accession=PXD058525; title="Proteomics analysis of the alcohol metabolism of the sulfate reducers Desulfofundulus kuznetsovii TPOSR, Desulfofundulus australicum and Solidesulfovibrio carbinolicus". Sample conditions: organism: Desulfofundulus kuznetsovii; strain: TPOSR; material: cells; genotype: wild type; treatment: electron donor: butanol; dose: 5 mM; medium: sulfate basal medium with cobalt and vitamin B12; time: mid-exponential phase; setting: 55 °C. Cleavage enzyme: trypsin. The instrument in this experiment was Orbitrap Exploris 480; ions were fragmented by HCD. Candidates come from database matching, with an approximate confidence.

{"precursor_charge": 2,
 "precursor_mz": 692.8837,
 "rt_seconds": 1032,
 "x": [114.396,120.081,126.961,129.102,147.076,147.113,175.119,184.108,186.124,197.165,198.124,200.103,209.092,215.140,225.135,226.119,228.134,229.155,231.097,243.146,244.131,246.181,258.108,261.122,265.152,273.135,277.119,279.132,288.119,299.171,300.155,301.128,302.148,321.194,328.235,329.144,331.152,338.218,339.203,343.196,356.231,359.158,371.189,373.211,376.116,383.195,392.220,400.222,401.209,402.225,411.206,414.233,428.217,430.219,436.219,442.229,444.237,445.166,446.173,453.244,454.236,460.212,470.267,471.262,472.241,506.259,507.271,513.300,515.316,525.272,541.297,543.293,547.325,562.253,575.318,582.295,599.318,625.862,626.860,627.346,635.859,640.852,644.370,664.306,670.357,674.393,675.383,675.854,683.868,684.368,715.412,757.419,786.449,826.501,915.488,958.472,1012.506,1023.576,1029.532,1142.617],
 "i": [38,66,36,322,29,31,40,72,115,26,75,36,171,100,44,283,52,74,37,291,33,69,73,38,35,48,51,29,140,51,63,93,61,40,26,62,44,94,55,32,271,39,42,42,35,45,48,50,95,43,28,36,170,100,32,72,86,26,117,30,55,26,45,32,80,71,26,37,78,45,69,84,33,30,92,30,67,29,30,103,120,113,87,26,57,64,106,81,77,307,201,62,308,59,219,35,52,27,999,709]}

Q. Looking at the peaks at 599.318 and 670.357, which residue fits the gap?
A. The separation is 71.039, consistent with alanine (A) at residue mass 71.037.

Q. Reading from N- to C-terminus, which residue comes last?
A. R = arginine.

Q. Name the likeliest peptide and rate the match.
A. NKINEAAELINR
Estimated probability: 99%

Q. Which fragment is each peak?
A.
  1029.532 y9+
  1142.617 y10+
  786.449 y7+
  684.368 parent-NH3++
  243.146 b2+
  226.119 b2-NH3+
  356.231 b3+
  915.488 y8+
  715.412 y6+
  428.217 int. INEA
  635.859 y11++
  627.346 y5-NH3+
  338.218 b3-H2O+
  644.370 y5+
  683.868 parent-H2O++
  506.259 y9-H2O++
  599.318 b5+
  670.357 b6+
  339.203 b3-NH3+
  228.134 int. IN
  1012.506 y9-NH3+
  470.267 b4+
  225.135 b2-H2O+
  175.119 y1+
  582.295 b5-NH3+
  453.244 b4-NH3+
  626.860 y11-H2O++
  328.235 a3+

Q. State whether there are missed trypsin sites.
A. Number missed: 1, directly after K2.

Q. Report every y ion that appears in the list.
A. y1, y5, y6, y7, y8, y9, y10 and y11.

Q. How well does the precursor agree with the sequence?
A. The mass error is +4.2 ppm, as the calculated m/z is 692.8808.